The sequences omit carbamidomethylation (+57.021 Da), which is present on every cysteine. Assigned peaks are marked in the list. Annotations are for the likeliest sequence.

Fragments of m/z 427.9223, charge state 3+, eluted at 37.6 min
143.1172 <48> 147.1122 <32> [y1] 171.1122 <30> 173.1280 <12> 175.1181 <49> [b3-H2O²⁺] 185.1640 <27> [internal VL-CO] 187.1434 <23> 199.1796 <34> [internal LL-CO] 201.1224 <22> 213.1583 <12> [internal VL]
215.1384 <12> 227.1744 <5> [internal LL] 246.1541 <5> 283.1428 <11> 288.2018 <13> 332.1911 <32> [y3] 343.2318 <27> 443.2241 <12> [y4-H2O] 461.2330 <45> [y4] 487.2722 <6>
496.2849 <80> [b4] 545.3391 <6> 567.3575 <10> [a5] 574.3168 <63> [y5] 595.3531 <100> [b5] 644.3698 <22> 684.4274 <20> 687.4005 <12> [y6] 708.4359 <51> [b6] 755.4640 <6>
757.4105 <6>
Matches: {"LRPEVLLEGQK": "99%"}
Modified residues: none
Molecular formula: C57H100N16O17
Precursor error: -0.1 ppm
Share of listed intensity explained: 68%
Precursor neutral mass: 1280.745 Da
Order taken from the database: L1-E4, G9-Q10

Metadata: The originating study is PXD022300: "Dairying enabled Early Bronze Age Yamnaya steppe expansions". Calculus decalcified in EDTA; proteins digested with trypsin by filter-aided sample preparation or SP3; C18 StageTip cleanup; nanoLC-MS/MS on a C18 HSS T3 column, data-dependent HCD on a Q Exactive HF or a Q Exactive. Recorded for this sample: organism: Homo sapiens; material: dental calculus (ancient). Enzyme used for proteolysis: trypsin. Measured on Q Exactive HF.